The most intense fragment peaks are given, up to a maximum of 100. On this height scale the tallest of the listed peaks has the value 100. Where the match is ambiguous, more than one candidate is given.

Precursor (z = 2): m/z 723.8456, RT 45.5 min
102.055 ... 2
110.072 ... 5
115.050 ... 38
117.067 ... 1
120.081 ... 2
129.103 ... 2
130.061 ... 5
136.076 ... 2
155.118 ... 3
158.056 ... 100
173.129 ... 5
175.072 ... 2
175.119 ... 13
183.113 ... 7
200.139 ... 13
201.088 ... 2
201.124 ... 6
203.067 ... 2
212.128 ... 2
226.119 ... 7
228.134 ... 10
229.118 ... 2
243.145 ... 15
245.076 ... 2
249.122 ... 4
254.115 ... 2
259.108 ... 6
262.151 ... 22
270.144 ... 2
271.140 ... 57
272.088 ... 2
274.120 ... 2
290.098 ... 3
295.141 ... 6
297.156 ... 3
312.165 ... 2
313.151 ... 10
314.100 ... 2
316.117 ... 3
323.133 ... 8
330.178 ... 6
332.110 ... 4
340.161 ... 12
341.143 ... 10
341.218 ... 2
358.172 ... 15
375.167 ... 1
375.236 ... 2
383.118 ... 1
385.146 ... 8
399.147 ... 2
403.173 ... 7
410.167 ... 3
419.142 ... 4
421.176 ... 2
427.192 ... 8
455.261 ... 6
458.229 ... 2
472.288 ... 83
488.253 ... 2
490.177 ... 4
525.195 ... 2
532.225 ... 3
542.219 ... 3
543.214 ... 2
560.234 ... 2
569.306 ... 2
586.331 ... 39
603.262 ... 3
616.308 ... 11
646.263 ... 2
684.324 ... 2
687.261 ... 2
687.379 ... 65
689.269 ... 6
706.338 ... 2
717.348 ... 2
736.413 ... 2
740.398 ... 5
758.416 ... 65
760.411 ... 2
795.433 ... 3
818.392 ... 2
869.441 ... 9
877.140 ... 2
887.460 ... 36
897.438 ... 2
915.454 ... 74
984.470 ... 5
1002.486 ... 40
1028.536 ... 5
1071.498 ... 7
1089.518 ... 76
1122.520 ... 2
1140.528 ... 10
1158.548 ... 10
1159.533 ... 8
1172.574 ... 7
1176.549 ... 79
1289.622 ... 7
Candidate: [Carbamyl]-NLSSDEATNPISR - 0.99
Modifications: carbamylation on the N-terminus
Molecular formula: C57H95N19O25
Neutral mass: 1445.677 Da
Order not shown by the fragments: none
Explained peaks: 102.06 -> Imm-E, 130.06 -> a1, 158.06 -> b1, 173.13 -> LS-CO internal, 175.07 -> SS internal, 175.12 -> y1, 183.11 -> LS-H2O internal, 201.09 -> EA internal, 201.12 -> LS internal, 203.07 -> SD internal, 243.15 -> a2, 245.08 -> DE internal, 254.12 -> b2-NH3, 262.15 -> y2, 271.14 -> b2, 272.09 -> SSD-H2O internal, 290.10 -> SSD internal, 295.14 -> TNP-H2O internal, 313.15 -> TNP internal, 314.10 -> SDE-H2O internal, 316.12 -> DEA internal, 330.18 -> a3, 332.11 -> SDE internal, 340.16 -> b3-H2O, 341.14 -> b3-NH3, 358.17 -> b3, 375.24 -> y3, 419.14 -> SSDE internal, 427.19 -> b4-H2O, 455.26 -> y4-NH3, 472.29 -> y4, 542.22 -> b5-H2O, 560.23 -> b5, 569.31 -> y5-NH3, 586.33 -> y5, 687.38 -> y6, 689.27 -> b6, 740.40 -> y7-H2O, 758.42 -> y7, 869.44 -> y8-H2O, 887.46 -> y8, 984.47 -> y9-H2O, 1002.49 -> y9, 1071.50 -> y10-H2O, 1089.52 -> y10, 1158.55 -> y11-H2O, 1159.53 -> y11-NH3, 1176.55 -> y11, 1289.62 -> y12

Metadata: Taxon: Homo sapiens. The sample: strain: U2OS; extract: His10-SUMO-2 conjugate purification (denaturing). The proteins underwent trypsin digestion. The fragmentation method was HCD.